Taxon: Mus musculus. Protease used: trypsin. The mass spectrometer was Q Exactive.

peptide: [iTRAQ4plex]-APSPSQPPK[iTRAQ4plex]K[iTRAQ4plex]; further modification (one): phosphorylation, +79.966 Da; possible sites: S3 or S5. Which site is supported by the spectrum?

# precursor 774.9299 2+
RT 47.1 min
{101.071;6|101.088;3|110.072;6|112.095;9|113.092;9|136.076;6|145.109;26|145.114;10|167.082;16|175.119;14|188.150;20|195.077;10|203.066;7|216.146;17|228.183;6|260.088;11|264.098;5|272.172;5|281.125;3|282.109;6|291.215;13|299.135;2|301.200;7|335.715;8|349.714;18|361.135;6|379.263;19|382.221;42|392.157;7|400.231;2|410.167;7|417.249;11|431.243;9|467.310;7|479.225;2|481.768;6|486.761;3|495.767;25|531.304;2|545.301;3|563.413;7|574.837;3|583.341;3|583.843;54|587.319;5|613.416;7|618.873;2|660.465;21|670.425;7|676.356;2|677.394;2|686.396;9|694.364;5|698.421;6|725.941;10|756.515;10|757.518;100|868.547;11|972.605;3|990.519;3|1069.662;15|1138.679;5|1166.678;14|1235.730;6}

ion(s): y_6 at 972.605 and y_7 at 1069.662 | fits: S3 | does not fit: S5. Assigned site S3: [iTRAQ4plex]-APS[Phospho]PSQPPK[iTRAQ4plex]K[iTRAQ4plex].

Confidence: 0.99
Marked peaks: 101.07 is Imm-Q, 145.11 is intact tag, 188.15 is a_1, 216.15 is b_1, 291.22 is y_1, 382.22 is b_3-H3PO4, 467.31 is int(PPK[iTRAQ4plex]), 563.41 is y_2, 660.47 is y_3, 694.36 is b_6-H3PO4, 725.94 is parent-H3PO4^2, 757.52 is y_4, 868.55 is y_5-NH3, 972.61 is y_6, 1069.66 is y_7, 1138.68 is y_8-H3PO4, 1235.73 is y_9-H3PO4